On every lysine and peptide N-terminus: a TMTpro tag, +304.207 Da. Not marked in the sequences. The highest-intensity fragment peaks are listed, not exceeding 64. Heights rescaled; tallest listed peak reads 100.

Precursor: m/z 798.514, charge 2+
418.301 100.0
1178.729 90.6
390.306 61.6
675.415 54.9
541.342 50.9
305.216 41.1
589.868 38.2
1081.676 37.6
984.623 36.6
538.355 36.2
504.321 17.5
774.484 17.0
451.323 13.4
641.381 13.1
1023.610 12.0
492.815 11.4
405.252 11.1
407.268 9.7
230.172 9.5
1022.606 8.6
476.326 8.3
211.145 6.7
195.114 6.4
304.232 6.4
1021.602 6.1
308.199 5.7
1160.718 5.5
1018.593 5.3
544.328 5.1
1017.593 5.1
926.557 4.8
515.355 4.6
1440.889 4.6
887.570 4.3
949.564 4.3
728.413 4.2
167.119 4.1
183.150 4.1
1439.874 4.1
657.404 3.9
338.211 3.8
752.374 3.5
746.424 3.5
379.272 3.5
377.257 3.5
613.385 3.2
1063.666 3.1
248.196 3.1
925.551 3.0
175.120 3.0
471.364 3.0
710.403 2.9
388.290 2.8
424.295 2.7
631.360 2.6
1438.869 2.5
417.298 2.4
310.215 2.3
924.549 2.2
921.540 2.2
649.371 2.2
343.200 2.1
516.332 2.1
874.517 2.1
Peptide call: IPPPLVHSK
ID confidence: confident
Other possibilities: none close
Molecular formula: C63[13C]14H128N14[15N]4O17 | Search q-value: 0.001 | Organism: Mus musculus | Neutral mass: 1595.013 Da
Fragment assignments: {"167.12": "int PP-CO", "183.15": "int PL-CO", "195.11": "int PP", "211.15": "int PL", "305.22": "tag ion", "308.20": "int PPL", "310.22": "int PLV", "390.31": "a1", "405.25": "int PPPL", "407.27": "int PPLV", "418.30": "b1", "451.32": "y1", "492.82": "y6++", "504.32": "int PPPLV", "515.36": "b2", "538.36": "y2", "541.34": "y7++", "544.33": "int PPLVH", "589.87": "y8++", "631.36": "int PPLVHS", "641.38": "int PPPLVH", "657.40": "y3-H2O", "675.42": "y3", "774.48": "y4", "887.57": "y5", "984.62": "y6", "1063.67": "y7-H2O", "1081.68": "y7", "1160.72": "y8-H2O", "1178.73": "y8"}

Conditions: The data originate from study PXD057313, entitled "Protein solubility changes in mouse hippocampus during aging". The sample under study is from Mus musculus. The sample: run type: fraction series; material: hippocampus; fraction: 20. Protein digestion was performed with trypsin. Mass spectrometer: Orbitrap Exploris 480. Fragmentation method: HCD.